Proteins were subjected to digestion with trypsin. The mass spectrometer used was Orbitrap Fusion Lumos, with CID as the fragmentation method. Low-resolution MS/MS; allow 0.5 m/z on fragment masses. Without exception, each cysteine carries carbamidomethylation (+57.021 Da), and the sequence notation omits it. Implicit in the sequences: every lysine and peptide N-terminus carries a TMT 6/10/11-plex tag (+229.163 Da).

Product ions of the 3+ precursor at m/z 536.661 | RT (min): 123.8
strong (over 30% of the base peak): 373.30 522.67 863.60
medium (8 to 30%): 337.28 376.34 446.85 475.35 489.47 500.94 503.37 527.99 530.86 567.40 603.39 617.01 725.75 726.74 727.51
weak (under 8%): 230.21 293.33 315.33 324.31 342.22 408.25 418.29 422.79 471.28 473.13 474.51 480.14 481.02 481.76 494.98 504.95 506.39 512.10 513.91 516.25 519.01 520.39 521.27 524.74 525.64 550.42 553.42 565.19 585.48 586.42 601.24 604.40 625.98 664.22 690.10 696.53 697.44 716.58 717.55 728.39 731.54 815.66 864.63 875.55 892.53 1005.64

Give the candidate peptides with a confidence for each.
RFPDFIQVK
P(correct): 0.99

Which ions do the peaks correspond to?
{"376.34": "y(1)+", "475.35": "y(2)+", "603.39": "y(3)+", "716.58": "y(4)+", "863.60": "y(5)+", "373.30": "b(4)++", "892.53": "b(5)+", "446.85": "b(5)++", "1005.64": "b(6)+", "503.37": "b(6)++", "567.40": "b(7)++", "617.01": "b(8)++", "585.48": "y(3)-H2O+", "586.42": "y(3)-NH3+", "530.86": "precursor-H2O+++", "604.40": "y(3)+ isotope", "717.55": "y(4)+ isotope", "864.63": "y(5)+ isotope"}

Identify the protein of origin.
PR domain zinc finger protein 10 (PRDM10, Q9NQV6), residues 624 to 632.

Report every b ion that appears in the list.
b4, b5, b6, b7 and b8.

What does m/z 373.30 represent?
The annotation at m/z 373.30 is b(4)++, which stands for the first 4 residues (RFPD), charge 2+.

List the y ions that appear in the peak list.
y1, y2, y3, y4 and y5.